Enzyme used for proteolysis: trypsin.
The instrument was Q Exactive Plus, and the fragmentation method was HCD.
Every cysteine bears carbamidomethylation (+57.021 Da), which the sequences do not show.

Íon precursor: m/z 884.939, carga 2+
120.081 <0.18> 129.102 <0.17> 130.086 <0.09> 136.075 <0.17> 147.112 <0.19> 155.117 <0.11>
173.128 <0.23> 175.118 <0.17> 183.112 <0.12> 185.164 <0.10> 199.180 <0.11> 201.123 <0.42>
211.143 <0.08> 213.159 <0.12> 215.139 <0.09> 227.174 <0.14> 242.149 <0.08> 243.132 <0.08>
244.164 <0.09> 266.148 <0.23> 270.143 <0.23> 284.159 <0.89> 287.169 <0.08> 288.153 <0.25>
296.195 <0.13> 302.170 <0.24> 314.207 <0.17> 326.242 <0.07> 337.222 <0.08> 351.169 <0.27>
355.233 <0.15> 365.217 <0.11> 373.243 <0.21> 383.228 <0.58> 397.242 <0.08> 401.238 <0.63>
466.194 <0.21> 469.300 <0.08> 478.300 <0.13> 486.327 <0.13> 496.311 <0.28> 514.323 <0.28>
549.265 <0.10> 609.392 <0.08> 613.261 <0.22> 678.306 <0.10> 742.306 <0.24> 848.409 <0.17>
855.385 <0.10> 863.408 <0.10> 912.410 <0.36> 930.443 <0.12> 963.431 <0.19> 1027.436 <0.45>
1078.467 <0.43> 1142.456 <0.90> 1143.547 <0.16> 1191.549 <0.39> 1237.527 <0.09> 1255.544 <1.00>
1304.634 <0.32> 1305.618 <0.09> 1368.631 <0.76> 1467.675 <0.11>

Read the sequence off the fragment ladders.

The precursor ion (m/z 884.939, charge 2+) has a neutral mass of 1767.863 Da.

Here is the y series, read from the C-terminus and starting from water plus a proton (19.018):
y1 147.112: +128.094 = K
y3 351.169: +204.057 = tentatively G + M(+15.99), order unknown
y4 466.194: +115.025 = D
y5 613.261: +147.067 = F
y6 742.306: +129.045 = E
y7 855.385: +113.079 = L/I
y8 912.410: +57.025 = G
y9 1027.436: +115.026 = D
y10 1142.456: +115.020 = D
y11 1255.544: +113.088 = L/I
y12 1368.631: +113.087 = L/I
Last y ion to whole peptide (MH+): 400.24 = a stretch of undetermined residues

b series from the N-terminal end, starting value H+ (1.007):
b2 201.123: +200.116 = tentatively L/I + S, or T + V, order unknown
b3 302.170: +101.047 = T
b4 401.238: +99.068 = V
b5 514.323: +113.085 = L/I

Partial sequence: <gap 200.116>TVLLDDGLEFD<gap 204.057>K. Mass does not tell L from I, so L stands for either.

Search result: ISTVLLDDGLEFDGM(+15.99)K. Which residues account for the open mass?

200.116 = IS (calculated 200.116)
204.057 = GM(+15.99) (calculated 204.057)
Whole peptide: calculated 1767.860 Da, measured 1767.863.

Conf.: 99%
Fragment assignments: immonium F (120.081), y1-18 (129.102), y1-17 (130.086), y1 (147.112), a2 (173.128), b2-18 (183.112), VL-28 internal (185.164), LL-28 internal (199.180), b2 (201.123), VL internal (213.159), LE-28 internal (215.139), LL internal (227.174), LE internal (243.132), STV-18 internal (270.143), b3-18 (284.159), y3-64 (287.169), STV internal (288.153), TVL-18 internal (296.195), b3 (302.170), TVL internal (314.207), VLL internal (326.242), y3 (351.169), a4 (373.243), b4-18 (383.228), b4 (401.238), y4 (466.194), a5 (486.327), b5-18 (496.311), b5 (514.323), y5-64 (549.265), b6-18 (609.392), y5 (613.261), y6-64 (678.306), y6 (742.306), y8-64 (848.409), y7 (855.385), y8 (912.410), y9-64 (963.431), y9 (1027.436), y10-64 (1078.467), y10 (1142.456), y11-64 (1191.549), y11-18 (1237.527), y11 (1255.544), y12-64 (1304.634), y12 (1368.631)